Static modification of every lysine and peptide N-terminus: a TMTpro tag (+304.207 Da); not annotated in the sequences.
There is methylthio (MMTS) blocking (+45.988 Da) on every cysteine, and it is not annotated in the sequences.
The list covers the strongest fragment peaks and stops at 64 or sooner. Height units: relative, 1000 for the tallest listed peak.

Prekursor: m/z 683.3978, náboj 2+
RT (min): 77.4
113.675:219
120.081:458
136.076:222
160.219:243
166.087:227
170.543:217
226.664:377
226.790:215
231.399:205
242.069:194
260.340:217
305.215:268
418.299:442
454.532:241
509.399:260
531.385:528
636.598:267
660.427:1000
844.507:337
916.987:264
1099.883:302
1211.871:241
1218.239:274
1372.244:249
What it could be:
1. LLEPSVGSLF	99%
Modifications: only the fixed ones
Formula: C58[13C]7H105N11[15N]2O18
Observed mass: 1364.781 Da
Peptide ends: one end was not made by the enzyme
Order not shown by the fragments: P4-S5, V6-L9
Matched peaks:
immonium F	120.081
y1	166.087
intact tag	305.215
b1	418.299
b2	531.385
b3	660.427
b5	844.507

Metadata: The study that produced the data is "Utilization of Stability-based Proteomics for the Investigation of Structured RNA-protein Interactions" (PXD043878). Taxon: Homo sapiens. The sample: strain: LNCaP; material: nuclear lysate. Digestion enzyme: trypsin. Fragmentation: HCD; instrument: Orbitrap Exploris 480.